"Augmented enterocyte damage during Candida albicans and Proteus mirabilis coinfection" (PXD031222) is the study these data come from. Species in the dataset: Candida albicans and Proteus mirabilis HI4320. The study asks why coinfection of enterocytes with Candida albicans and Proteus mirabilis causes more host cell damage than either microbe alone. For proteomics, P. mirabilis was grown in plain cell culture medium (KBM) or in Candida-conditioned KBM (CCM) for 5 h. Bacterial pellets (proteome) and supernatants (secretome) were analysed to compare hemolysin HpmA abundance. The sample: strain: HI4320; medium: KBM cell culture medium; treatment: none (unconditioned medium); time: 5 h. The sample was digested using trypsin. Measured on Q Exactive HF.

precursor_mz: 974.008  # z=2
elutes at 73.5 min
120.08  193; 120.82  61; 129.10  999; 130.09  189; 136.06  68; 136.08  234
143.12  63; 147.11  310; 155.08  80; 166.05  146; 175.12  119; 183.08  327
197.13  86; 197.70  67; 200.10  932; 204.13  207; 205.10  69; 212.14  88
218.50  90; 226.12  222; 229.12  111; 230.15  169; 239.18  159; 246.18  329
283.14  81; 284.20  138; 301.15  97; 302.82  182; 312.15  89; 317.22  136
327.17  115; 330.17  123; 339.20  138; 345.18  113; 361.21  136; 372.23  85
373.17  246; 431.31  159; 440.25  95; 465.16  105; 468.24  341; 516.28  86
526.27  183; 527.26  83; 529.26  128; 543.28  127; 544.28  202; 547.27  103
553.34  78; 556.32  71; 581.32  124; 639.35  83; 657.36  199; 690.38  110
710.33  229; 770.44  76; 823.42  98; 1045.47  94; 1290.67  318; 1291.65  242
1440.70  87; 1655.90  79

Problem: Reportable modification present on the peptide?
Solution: Modifications to report: none.

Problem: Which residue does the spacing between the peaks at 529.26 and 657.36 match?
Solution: The separation is 128.10, consistent with lysine (K) at residue mass 128.09.

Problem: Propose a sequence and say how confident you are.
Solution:
- AQIDTKPQLEIYADDVK | 0.99

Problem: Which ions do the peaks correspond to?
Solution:
* 147.11 = y1 +K
* 246.18 = y2 +V
* 361.21 = y3 +D
* 547.27 = y5 +AD
* 710.33 = y6 +Y
* 823.42 = y7 +I
* 1290.67 = y11
* 200.10 = b2 +AQ
* 529.26 = b5 +IDT
* 657.36 = b6 +K
* 129.10 = y1-H2O
* 130.09 = y1-NH3
* 183.08 = b2-NH3
* 639.35 = b6-H2O
* 312.15 = int IDT-H2O
* 327.17 = int DTK-H2O
* 330.17 = int IDT
* 339.20 = int PQL
* 345.18 = int DTK
* 468.24 = int PQLE
* 136.08 = imm Y

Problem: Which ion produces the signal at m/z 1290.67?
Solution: Assignment for m/z 1290.67: y11, i.e. the last 11 residues (PQLEIYADDVK), charge 1+.

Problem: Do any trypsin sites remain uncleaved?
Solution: The peptide contains none.

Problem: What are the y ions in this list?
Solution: y1, y2, y3, y5, y6, y7 and y11.

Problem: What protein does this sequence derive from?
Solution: Subunit of cysteine desulfurase activator complex (sufD, B4EX48, Proteus mirabilis), residues 355 to 371.